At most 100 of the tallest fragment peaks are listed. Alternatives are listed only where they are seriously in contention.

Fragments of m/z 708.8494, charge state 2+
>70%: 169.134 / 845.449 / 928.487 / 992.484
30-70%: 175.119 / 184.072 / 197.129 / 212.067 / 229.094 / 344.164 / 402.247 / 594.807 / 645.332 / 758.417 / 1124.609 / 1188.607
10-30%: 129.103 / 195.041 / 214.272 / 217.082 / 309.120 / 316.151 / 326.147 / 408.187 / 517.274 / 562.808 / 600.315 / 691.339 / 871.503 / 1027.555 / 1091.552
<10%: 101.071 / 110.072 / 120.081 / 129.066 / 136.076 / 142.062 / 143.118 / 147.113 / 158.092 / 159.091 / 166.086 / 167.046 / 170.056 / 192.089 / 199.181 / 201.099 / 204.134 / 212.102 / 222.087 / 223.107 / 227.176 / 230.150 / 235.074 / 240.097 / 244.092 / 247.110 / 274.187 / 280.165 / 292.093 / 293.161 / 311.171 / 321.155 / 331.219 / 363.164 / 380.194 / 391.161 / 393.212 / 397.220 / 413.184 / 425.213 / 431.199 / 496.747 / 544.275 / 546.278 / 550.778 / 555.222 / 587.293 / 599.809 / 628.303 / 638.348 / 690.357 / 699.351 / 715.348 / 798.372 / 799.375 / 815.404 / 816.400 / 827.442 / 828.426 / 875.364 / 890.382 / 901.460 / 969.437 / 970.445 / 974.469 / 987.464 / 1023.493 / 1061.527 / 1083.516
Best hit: NNPVM(ox)SLQDQVR (99%)
Modified residues: oxidation on M5
Formula: C57H97N19O21S
Bond coverage: 10 of 11
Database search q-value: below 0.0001
Annotated peaks:
m/z 845.449: y7+
m/z 928.487: y8-CH4SO+
m/z 992.484: y8+
m/z 169.134: int(PV-CO)
m/z 175.119: y1+
m/z 1124.609: y10-CH4SO+
m/z 645.332: y5+
m/z 229.094: b2+
m/z 594.807: y10++
m/z 344.164: int(PVM(ox))
m/z 402.247: y3+
m/z 197.129: int(PV)
m/z 1188.607: y10+
m/z 212.067: b2-NH3+
m/z 758.417: y6+
m/z 517.274: y4+
m/z 309.120: b3-NH3+
m/z 1027.555: y9-CH4SO+
m/z 1091.552: y9+
m/z 326.147: b3+
m/z 408.187: b4-NH3+
m/z 562.808: y10-CH4SO++
m/z 496.747: y8++
m/z 274.187: y2+
m/z 201.099: a2+
m/z 431.199: int(PVM(ox)S)
m/z 397.220: a4+
m/z 827.442: y7-H2O+
m/z 628.303: y5-NH3+
m/z 425.213: b4+
m/z 311.171: int(NPV)
m/z 974.469: y8-H2O+
m/z 158.092: y1-NH3+
m/z 555.222: b5-NH3+
m/z 212.102: int(NP)
m/z 101.071: immonium Q
m/z 828.426: y7-NH3+
m/z 235.074: int(M(ox)S)
m/z 244.092: int(QD)
m/z 247.110: int(VM(ox))
m/z 546.278: y9++

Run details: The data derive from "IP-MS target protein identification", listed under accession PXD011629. Sample details: material: SDS-PAGE gel band of immunoprecipitate; treatment: immunoprecipitation with monoclonal antibody; extract: antibody pull-down, in-gel digest. The proteins had been digested by trypsin. Fragmented by HCD.